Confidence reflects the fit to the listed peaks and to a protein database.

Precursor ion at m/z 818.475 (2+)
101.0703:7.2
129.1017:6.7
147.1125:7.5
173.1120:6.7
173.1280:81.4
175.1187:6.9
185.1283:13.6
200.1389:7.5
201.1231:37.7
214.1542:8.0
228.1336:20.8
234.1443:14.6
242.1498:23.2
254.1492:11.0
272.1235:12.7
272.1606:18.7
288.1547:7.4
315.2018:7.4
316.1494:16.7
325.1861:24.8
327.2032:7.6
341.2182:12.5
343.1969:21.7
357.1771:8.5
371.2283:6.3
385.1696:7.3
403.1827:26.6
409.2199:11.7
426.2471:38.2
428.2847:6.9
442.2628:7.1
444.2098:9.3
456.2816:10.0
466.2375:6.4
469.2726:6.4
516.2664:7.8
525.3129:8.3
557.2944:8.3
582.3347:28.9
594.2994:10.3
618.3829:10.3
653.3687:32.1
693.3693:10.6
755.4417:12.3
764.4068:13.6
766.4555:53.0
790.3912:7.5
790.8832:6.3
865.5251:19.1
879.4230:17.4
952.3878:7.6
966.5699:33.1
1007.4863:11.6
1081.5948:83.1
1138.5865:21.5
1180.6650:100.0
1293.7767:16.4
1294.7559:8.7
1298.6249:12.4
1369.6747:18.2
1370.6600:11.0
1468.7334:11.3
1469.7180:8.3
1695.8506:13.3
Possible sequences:
1. LASAIVDTVLAGVPGPR (0.99)
Modified residues: none; Formula: C73H126N20O22; Backbone bonds with an ion: 13 of 16
Peak annotations:
- 175.1187: y1+
- 185.1283: b2+
- 228.1336: int. AGV
- 242.1498: int. LAG
- 254.1492: b3-H2O+
- 272.1606: b3+
- 315.2018: a4+
- 316.1494: int. VDT
- 325.1861: b4-H2O+
- 341.2182: int. VLAG
- 343.1969: b4+
- 371.2283: int. SAIV
- 409.2199: y4-NH3+
- 426.2471: y4+
- 428.2847: a5+
- 456.2816: b5+
- 525.3129: y5+
- 582.3347: y6+
- 653.3687: y7+
- 766.4555: y8+
- 865.5251: y9+
- 966.5699: y10+
- 1081.5948: y11+
- 1180.6650: y12+
Probably mixed in: SLSDIQIVQVAC[Carbamidomethyl]GYYHSLALSK (3+), giving y1+ 147.1125, b2+ 201.1231, y2+ 234.1443, b3+ 288.1547, b4+ 403.1827, b5+ 516.2664, y6+ 618.3829, y7+ 755.4417, y10+ 1138.5865, y11+ 1298.6249, y15+ 1695.8506

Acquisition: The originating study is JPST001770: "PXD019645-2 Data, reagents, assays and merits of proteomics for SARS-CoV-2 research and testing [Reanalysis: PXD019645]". Digestion protease: trypsin. MS instrument: Orbitrap Fusion Lumos.